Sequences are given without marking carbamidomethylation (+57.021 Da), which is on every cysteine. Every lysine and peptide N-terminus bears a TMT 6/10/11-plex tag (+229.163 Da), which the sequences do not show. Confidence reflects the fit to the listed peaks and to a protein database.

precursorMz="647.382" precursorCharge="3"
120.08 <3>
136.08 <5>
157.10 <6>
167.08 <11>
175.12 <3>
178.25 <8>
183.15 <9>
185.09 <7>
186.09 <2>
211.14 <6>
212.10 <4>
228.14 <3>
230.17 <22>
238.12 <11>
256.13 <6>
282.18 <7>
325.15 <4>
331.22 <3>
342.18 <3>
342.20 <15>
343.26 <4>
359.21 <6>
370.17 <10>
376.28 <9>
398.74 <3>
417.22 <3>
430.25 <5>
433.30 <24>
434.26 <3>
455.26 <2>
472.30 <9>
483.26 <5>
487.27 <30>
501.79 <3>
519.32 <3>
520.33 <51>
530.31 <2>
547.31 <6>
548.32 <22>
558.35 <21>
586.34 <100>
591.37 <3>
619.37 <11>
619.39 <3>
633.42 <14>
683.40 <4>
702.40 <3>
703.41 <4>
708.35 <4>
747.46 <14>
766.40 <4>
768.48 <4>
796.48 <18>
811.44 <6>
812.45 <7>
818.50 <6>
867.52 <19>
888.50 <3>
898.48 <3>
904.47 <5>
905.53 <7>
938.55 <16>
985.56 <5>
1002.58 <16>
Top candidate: EAGVPIAAPSANLSGK [confident, 99%]
Molecular formula: C80[13C]8H148N20[15N]2O26
Intensity explained: 76%
Backbone bonds with an ion: 15 of 15
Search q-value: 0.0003
Source protein: Threonylcarbamoyl-AMP synthase (Dhaf_4831, B8FZ74)
Neutral mass: 1939.124 Da
Order not fixed by the main ion series: none
Identified fragments:
157.10 → internal GV
167.08 → internal PS-H2O
183.15 → internal PI-CO
185.09 → internal PS
186.09 → internal AN
211.14 → internal PI
228.14 → internal NL
230.17 → cleaved tag
238.12 → internal APS-H2O
256.13 → internal APS
282.18 → internal PIA
331.22 → a1
359.21 → b1
370.17 → internal PSAN
376.28 → y1
430.25 → b2
433.30 → y2
483.26 → internal PSANL
487.27 → b3
501.79 → y8++
520.33 → y3
558.35 → a4
586.34 → b4
633.42 → y4
683.40 → b5
747.46 → y5
768.48 → a6
796.48 → b6
818.50 → y6
867.52 → b7
888.50 → y7-NH3
905.53 → y7
938.55 → b8
985.56 → y8-NH3
1002.58 → y8

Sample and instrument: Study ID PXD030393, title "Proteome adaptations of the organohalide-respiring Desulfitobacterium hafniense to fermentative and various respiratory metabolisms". The sample under study is from Desulfitobacterium hafniense DCB-2. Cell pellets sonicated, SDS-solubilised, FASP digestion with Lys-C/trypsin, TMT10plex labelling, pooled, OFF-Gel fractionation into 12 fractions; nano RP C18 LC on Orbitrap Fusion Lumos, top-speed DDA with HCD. Conditions of this sample: strain: DCB-2; material: cells; extract: OFF-Gel peptide fraction; fraction: 06. The proteins underwent trypsin digestion. The fragmentation method was HCD, and the measurements were made on Orbitrap Fusion Lumos.